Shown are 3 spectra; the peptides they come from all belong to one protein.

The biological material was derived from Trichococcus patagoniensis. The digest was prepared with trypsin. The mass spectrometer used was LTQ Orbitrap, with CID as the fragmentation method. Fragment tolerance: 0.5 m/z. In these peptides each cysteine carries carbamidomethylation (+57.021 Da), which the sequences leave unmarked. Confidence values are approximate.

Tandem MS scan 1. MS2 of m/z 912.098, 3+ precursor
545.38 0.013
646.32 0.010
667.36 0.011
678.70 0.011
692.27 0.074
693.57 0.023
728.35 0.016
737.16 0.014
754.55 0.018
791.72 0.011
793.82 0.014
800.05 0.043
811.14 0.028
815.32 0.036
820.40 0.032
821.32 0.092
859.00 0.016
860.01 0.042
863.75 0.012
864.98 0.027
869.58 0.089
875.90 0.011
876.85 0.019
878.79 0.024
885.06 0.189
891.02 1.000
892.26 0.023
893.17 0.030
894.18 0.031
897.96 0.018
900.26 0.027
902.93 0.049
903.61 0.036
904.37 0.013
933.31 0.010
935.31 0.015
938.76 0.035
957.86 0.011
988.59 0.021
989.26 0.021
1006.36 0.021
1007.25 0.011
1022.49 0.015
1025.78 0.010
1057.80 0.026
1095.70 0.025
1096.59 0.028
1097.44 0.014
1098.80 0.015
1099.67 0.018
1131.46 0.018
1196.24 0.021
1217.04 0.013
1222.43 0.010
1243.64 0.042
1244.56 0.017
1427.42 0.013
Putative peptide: TGDAEM[+15.9949]HTM[+15.9949]PTSTVFYLKFNQQR, probability 0.99
Labelled peaks: 821.32: y20 3+, 692.27: y5, 1243.64: y9, 938.76: y15 2+, 820.40: y6, 1096.59: y8, 864.98: y14 2+, 1057.80: y17 2+, 1095.70: b19 2+, 1006.36: b9, 1244.56: y9 13C, 1097.44: y8 13C, 1007.25: b9 13C

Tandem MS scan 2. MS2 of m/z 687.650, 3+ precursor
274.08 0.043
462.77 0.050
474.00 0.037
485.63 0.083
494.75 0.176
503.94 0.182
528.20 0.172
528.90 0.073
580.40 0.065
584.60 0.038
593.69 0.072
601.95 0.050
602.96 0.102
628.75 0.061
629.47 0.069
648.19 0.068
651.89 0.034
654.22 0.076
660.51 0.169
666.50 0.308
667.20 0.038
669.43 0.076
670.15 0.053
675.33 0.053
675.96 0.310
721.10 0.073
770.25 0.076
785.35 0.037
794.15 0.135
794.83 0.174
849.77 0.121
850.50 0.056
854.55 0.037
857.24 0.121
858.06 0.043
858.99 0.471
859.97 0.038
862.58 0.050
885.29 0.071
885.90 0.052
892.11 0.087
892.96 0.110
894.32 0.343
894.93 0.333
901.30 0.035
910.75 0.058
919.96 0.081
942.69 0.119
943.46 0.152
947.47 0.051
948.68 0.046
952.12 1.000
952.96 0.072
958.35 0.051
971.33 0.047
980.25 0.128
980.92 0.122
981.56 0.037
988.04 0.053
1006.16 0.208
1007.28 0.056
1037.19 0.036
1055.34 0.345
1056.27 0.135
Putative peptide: TGDAEM[+15.9949]HTM[+15.9949]PTSTVFYLK, probability 0.98
Labelled peaks: 952.12: y16 2+, 858.99: y14 2+ or b8, 1055.34: y9, 894.32: y15 2+, 1006.16: b9, 503.94: b9 2+, 494.75: b9-H2O 2+, 794.83: y13 2+, 528.20: y9 2+, 1056.27: y9 13C, 980.25: y17 2+, 857.24: y7, 849.77: y14-H2O 2+, 942.69: y16-H2O 2+, 602.96: b6-H2O or b11 2+, 892.11: b16-H2O 2+, 770.25: y6, 1007.28: b9 13C, 958.35: y8, 858.06: y7 13C, 274.08: b3, 474.00: b5, 901.30: b16 2+

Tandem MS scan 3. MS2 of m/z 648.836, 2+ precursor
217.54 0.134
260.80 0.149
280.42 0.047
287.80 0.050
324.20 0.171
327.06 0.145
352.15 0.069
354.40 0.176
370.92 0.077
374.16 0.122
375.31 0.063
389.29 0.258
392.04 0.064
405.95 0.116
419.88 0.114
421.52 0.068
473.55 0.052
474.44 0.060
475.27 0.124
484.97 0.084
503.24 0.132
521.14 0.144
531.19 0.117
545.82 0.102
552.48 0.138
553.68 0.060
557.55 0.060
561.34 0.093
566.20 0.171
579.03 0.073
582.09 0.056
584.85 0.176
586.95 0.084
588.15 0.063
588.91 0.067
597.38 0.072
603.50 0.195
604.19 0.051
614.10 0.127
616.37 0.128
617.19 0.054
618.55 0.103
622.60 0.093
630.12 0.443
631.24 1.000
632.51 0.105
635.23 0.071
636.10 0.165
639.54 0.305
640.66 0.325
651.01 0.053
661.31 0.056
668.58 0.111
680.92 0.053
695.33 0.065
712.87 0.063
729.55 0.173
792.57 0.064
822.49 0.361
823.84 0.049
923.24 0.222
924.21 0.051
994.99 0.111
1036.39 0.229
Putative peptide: M[+15.9949]ILTGEYVAQR, probability 0.99
Labelled peaks: 822.49: y7, 640.66: prec-NH3 2+, 639.54: prec-H2O 2+, 1036.39: y9, 923.24: y8 or b8, 636.10: y5, 260.80: b2, 475.27: b4, 374.16: y3 or b3, 661.31: b6

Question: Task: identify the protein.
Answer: Oligopeptide transport system substrate-binding protein (C8U37_10833, A0A2T5IKW5).

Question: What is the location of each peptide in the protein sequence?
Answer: MILTGEYVAQR (277-287), TGDAEMHTMPTSTVFYLK (288-305), TGDAEMHTMPTSTVFYLKFNQQR (288-310).

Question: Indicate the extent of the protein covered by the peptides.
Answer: 34 of the 558 residues, or 6%.